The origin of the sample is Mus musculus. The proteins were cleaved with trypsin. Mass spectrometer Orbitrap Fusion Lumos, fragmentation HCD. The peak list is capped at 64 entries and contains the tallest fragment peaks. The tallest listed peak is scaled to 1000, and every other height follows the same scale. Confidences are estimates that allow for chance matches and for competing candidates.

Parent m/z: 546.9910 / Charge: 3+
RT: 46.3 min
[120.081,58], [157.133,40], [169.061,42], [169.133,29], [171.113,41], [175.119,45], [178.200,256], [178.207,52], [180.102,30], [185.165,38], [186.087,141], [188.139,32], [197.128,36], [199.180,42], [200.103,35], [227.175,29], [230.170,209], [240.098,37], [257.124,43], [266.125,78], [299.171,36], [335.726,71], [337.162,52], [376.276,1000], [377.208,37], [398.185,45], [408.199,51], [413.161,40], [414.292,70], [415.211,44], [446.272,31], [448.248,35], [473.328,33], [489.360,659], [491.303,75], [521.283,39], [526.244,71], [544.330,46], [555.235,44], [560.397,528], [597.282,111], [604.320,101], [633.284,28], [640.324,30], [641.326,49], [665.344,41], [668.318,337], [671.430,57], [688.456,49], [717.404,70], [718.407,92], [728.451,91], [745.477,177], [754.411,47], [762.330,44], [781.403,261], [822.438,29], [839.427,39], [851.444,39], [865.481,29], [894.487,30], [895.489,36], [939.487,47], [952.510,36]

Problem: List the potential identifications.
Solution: LM(ox)HQAALLGQALK(tmt), 95%

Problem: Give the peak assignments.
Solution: 376.276 y1 +K(tmt), 489.360 y2 +L, 560.397 y3 +A, 688.456 y4 +Q, 745.477 y5 +G, 398.185 b3 +LM(ox)H, 526.244 b4 +Q, 597.282 b5 +A, 668.318 b6 +A, 781.403 b7 +L, 894.487 b8 +L, 671.430 y4-NH3, 728.451 y5-NH3, 197.128 b2-CH4SO, 604.320 b6-CH4SO, 717.404 b7-CH4SO, 640.324 a6, 171.113 int LG, 186.087 int GQ, 199.180 int LL-CO, 200.103 int QA, 227.175 int LL, 257.124 int GQA, 266.125 int HQ, 299.171 int LGQ, 337.162 int HQA, 408.199 int HQAA, 413.161 int M(ox)HQ, 230.170 tag ion

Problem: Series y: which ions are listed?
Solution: y1, y2, y3, y4 and y5.

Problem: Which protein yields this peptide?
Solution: Thioredoxin reductase 1, cytoplasmic (Txnrd1, Q9JMH6), residues 183 to 195.